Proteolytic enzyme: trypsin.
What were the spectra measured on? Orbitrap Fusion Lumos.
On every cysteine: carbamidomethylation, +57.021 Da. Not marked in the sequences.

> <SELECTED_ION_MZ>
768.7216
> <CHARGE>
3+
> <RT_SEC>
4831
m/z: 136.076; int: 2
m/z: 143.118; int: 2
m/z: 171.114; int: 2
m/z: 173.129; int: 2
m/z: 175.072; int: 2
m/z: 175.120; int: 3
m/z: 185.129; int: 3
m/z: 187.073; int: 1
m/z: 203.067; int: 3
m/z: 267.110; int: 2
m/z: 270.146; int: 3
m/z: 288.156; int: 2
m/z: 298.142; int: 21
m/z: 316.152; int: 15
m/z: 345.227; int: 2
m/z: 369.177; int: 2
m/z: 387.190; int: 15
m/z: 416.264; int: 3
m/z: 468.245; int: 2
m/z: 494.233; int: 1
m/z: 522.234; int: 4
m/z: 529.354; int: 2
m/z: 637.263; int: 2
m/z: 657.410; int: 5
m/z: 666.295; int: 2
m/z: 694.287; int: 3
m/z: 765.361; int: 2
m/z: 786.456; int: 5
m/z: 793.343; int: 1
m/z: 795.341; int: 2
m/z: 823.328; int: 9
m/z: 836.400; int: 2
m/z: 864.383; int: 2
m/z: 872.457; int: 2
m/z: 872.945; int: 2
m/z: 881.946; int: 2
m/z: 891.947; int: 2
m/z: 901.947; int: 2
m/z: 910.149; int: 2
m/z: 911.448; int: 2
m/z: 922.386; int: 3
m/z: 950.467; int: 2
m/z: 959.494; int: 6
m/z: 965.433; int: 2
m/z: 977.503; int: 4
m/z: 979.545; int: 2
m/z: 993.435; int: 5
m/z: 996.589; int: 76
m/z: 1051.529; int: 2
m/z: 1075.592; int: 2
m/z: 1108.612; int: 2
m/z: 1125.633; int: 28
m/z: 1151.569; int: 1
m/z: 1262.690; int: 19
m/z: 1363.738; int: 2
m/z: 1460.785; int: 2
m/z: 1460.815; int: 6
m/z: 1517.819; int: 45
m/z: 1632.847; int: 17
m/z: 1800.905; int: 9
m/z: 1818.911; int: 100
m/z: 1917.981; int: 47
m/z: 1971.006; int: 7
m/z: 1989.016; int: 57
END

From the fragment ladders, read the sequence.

With a charge of 3+, the precursor at m/z 768.7216 amounts to 2303.143 Da as a neutral molecule.

y ladder, read from the C-terminal end, beginning with water plus a proton (19.018):
y1 175.120: +156.102 = R
y3 345.227: +170.107 = a gap that could be A + V, or G + L/I
y4 416.264: +71.037 = A
y5 529.354: +113.090 = L/I
y6 657.410: +128.056 = Q
y7 786.456: +129.046 = E
y9 996.589: +210.133 = a gap that could be L/I + P
y10 1125.633: +129.044 = E
y11 1262.690: +137.057 = H
y12 1363.738: +101.048 = T
y13 1460.785: +97.047 = P
y14 1517.819: +57.034 = G
y15 1632.847: +115.028 = D
y 1818.911: +186.064 = a gap that could be W, or A + D, or E + G
y 1917.981: +99.070 = V
y 1989.016: +71.035 = A
From the last y ion up to MH+: 315.13 = a gap that could be E + W

b series, reading in from the N-terminus, initial value a proton (1.007):
b2 203.067: +202.060 = a gap that could be A + M, or D + S
b3 316.152: +113.085 = L/I
b4 387.190: +71.038 = A

What the steps support is [202.060]LAV[186.064]DGPTHE[210.133]EQLA[170.107]R; they leave the rest open. Read L as L or I.

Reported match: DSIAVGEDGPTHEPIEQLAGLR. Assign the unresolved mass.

The gap of 202.060 is DS, calculated 202.059.
The gap of 186.064 is GE, calculated 186.064.
The gap of 210.133 is PI, calculated 210.137.
The gap of 170.107 is GL, calculated 170.106.
Whole peptide: calculated 2303.139 Da, measured 2303.143.

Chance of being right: 99%
Peak identities:
m/z 1818.911: y17
m/z 996.589: y9
m/z 1989.016: y19
m/z 1917.981: y18
m/z 1517.819: y14
m/z 1125.633: y10
m/z 298.142: b3-H2O
m/z 1262.690: y11
m/z 1632.847: y15
m/z 387.190: b4
m/z 316.152: b3
m/z 1800.905: y17-H2O
m/z 1971.006: y19-H2O
m/z 959.494: y18²⁺
m/z 786.456: y7
m/z 657.410: y6
m/z 203.067: b2
m/z 175.120: y1
m/z 185.129: int IA
m/z 416.264: y4
m/z 345.227: y3
m/z 1363.738: y12
m/z 288.156: a3
m/z 1460.785: y13
m/z 1108.612: y10-NH3
m/z 529.354: y5
m/z 468.245: b5-H2O
m/z 267.110: int HE
m/z 175.072: a2
m/z 171.114: int AV
m/z 369.177: b4-H2O
m/z 143.118: int AV-CO
m/z 187.073: int GE